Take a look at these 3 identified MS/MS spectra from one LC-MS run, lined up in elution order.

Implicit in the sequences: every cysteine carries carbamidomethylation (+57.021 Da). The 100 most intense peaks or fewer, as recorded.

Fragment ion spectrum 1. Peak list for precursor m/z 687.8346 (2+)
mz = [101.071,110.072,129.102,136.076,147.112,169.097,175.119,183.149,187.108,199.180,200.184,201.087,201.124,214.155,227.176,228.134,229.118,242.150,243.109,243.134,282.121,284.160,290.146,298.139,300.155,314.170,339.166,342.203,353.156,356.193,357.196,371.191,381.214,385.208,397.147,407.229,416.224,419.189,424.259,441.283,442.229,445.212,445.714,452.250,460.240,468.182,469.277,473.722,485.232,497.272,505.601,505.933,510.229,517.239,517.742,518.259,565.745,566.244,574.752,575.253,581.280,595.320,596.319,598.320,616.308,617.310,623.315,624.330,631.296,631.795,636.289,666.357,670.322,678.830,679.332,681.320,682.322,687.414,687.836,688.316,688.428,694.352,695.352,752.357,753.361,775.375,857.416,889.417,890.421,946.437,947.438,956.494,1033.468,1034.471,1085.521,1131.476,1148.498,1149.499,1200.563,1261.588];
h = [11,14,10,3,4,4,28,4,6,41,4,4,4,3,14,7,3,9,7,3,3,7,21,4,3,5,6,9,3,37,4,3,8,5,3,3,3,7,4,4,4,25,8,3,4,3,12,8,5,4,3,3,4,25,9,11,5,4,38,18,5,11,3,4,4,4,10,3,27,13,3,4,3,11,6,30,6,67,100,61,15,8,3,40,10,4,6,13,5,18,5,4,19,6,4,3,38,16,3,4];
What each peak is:
  175.119 y1
  290.146 y2
  419.189 y3
  518.259 y4
  681.320 y5
  752.357 y6
  889.417 y7
  445.212 y7^2+
  946.437 y8
  473.722 y8^2+
  1033.468 y9
  517.239 y9^2+
  1148.498 y10
  574.752 y10^2+
  1261.588 y11
  631.296 y11^2+
  227.176 b2
  342.203 b3
  623.315 b6
  694.352 b7
  857.416 b8
  1085.521 b10
  1200.563 b11
  1131.476 y10-NH3
  565.745 y10-H2O^2+
  199.180 a2
  595.320 a6
  666.357 a7
  678.830 precursor-H2O^2+
  687.836 precursor^2+
  201.124 LD-CO internal
  229.118 LD internal
  282.121 SGH internal
  353.156 SGHA internal
  397.147 DSGH internal
  110.072 imm. H
  136.076 imm. Y
  200.184 a2 isotope
  445.714 y7^2+ isotope
  517.742 y9^2+ isotope
  566.244 y10-H2O^2+ isotope
  575.253 y10^2+ isotope
  596.319 a6 isotope
  631.795 y11^2+ isotope
  679.332 precursor-H2O^2+ isotope
  682.322 y5 isotope
  695.352 b7 isotope
  753.361 y6 isotope
  890.421 y7 isotope
  947.438 y8 isotope
  1034.471 y9 isotope
  1149.499 y10 isotope
Best candidate: LLDSGHAYVEDR (99%)
Molecular formula: C59H91N17O21

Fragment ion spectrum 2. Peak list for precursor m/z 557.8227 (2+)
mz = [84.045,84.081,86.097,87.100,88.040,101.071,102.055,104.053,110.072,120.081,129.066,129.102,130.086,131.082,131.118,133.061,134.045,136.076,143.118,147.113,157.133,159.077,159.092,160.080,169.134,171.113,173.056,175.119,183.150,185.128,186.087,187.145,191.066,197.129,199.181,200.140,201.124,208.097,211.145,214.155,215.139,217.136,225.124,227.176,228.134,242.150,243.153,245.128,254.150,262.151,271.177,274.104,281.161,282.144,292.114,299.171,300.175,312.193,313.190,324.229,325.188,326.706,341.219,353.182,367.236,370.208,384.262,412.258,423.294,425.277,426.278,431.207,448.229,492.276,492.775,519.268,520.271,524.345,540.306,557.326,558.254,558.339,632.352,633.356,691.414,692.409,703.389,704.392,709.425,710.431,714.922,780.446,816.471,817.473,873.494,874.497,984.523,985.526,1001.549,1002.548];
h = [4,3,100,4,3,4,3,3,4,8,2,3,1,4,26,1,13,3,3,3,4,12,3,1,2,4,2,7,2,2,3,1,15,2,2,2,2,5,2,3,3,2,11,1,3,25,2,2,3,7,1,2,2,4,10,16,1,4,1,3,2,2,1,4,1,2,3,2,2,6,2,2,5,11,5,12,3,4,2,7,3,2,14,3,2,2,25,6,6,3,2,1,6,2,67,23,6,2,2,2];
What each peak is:
  175.119 y1
  262.151 y2
  448.229 y3
  519.268 y4
  632.352 y5
  703.389 y6
  816.471 y7
  873.494 y8
  1001.549 y9
  242.150 b2
  299.171 b3
  412.258 b4
  245.128 y2-NH3
  431.207 y3-NH3
  984.523 y9-NH3
  492.276 y9-H2O^2+
  225.124 b2-NH3
  281.161 b3-H2O
  282.144 b3-NH3
  214.155 a2
  271.177 a3
  384.262 a4
  143.118 GL-CO internal
  157.133 LA-CO internal
  171.113 GL internal
  185.128 LA internal
  186.087 QG internal
  370.208 QGLA internal
  84.045 imm. Q-NH3
  86.097 imm. L/I
  101.071 imm. Q
  159.092 imm. W
  87.100 imm. L/I isotope
  243.153 b2 isotope
  300.175 b3 isotope
  492.775 y9-H2O^2+ isotope
  520.271 y4 isotope
  633.356 y5 isotope
  704.392 y6 isotope
  817.473 y7 isotope
  874.497 y8 isotope
  985.526 y9-NH3 isotope
  1002.548 y9 isotope
Best candidate: LQGLALAWSR (99%)
Molecular formula: C51H83N15O13

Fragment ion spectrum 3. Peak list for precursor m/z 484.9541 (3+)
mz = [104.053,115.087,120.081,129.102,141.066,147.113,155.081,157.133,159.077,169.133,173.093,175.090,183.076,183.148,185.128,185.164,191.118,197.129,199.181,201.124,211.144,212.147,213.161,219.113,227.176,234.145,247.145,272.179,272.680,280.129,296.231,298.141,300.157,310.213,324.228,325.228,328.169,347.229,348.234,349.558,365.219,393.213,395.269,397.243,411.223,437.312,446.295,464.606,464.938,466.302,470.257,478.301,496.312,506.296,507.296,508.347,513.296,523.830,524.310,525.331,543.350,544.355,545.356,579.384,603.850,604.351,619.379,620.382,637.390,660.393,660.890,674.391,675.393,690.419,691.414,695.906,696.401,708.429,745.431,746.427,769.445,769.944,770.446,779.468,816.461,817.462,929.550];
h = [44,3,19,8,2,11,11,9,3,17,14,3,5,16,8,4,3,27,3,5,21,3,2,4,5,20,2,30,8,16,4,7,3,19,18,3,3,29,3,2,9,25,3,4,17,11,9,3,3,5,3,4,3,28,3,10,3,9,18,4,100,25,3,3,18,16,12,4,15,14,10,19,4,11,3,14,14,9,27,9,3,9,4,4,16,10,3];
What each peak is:
  147.113 y1
  234.145 y2
  347.229 y3
  446.295 y4
  543.350 y5
  272.179 y5^2+
  674.391 y6
  745.431 y7
  816.461 y8
  929.550 y9
  298.141 b3
  411.223 b4
  524.310 b5
  637.390 b6
  708.429 b7
  779.468 b8
  129.102 y1-H2O
  183.076 b2-H2O
  280.129 b3-H2O
  393.213 b4-H2O
  506.296 b5-H2O
  619.379 b6-H2O
  690.419 b7-H2O
  173.093 a2
  496.312 a5
  157.133 LA-CO internal
  169.133 PV-CO internal
  183.148 PL-CO internal
  185.128 LA internal
  185.164 VL-CO internal
  197.129 PV internal
  199.181 LI-CO internal
  201.124 LS internal
  211.144 PL internal
  213.161 VL internal
  227.176 LI internal
  310.213 PVL internal
  324.228 PLI internal
  328.169 MPV internal
  397.243 PVLS internal
  437.312 PLIL internal
  508.347 PLILA internal
  579.384 PLILAA internal
  104.053 imm. M
  212.147 PL internal isotope
  272.680 y5^2+ isotope
  348.234 y3 isotope
  507.296 b5-H2O isotope
  544.355 y5 isotope
  545.356 y5 2nd isotope
  620.382 b6-H2O isotope
  675.393 y6 isotope
  817.462 y8 isotope
Best candidate: EAPLILAAMPVLSK (99%)
Molecular formula: C67H117N15O18S

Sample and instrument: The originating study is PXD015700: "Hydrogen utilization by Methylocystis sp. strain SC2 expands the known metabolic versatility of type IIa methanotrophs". This one is from Methylocystis hydrogenophila. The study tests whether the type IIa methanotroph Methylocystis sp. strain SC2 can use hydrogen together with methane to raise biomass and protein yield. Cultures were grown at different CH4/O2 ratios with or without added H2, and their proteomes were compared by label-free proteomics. Sample conditions: strain: SC2; material: cells. Peptides were produced with trypsin as the protease. The mass spectrometer used for acquisition was Q Exactive.